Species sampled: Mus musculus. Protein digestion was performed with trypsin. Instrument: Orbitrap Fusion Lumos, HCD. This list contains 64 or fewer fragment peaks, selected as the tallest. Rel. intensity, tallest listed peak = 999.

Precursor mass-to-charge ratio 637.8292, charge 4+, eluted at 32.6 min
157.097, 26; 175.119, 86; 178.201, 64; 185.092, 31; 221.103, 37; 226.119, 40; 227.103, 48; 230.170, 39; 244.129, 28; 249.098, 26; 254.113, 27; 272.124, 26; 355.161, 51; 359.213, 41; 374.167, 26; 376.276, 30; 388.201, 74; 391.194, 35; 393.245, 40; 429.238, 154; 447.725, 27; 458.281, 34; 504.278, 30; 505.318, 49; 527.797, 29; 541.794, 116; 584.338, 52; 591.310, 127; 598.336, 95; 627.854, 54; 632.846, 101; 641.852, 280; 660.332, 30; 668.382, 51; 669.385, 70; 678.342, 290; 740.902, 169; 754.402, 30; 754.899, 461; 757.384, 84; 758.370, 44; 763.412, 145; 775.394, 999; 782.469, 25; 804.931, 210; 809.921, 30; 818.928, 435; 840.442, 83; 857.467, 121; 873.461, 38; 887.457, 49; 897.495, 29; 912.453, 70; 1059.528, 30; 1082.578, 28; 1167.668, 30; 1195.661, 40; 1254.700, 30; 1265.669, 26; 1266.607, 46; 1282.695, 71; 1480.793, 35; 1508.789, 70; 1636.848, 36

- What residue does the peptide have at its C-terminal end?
  Arginine, R.

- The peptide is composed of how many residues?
  20 residues.

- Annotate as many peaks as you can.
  [(175.119, "y1 +R"), (391.194, "y3 +SE"), (504.278, "y4 +L"), (591.310, "y5 +S"), (678.342, "y6 +S"), (775.394, "y7 +P"), (388.201, "y7++"), (912.453, "y8 +H"), (1266.607, "y11 +PEQ"), (359.213, "b1 +(+229.16)-E"), (458.281, "b2 +V"), (857.467, "b5 +QRD"), (429.238, "b5++"), (1082.578, "b7 +PQ"), (541.794, "b7++"), (1195.661, "b8 +L"), (598.336, "b8++"), (1282.695, "b9 +S"), (641.852, "b9++"), (1508.789, "b11 +PE"), (754.899, "b11++"), (1636.848, "b12 +Q"), (818.928, "b12++"), (887.457, "b13++ +H"), (374.167, "y3-NH3"), (244.129, "y4-NH3++"), (660.332, "y6-H2O"), (757.384, "y7-H2O"), (758.370, "y7-NH3"), (447.725, "y8-H2O++"), (840.442, "b5-NH3"), (1265.669, "b9-NH3"), (632.846, "b9-H2O++"), (809.921, "b12-H2O++"), (1167.668, "a8"), (1254.700, "a9"), (1480.793, "a11"), (157.097, "int(SP-CO)"), (185.092, "int(SP)"), (226.119, "int(PQ)"), (227.103, "int(PE)"), (254.113, "int(PSS-H2O)"), (272.124, "int(PSS)"), (355.161, "int(PEQ)"), (230.170, "cleaved tag")]

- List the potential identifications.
  * (+229.16)-EVQRDPQLSPEQHPSSLSER: high, 99%

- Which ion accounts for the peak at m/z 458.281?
  m/z 458.281 is assigned as b2, that is, the first 2 residues (EV), charge 1+.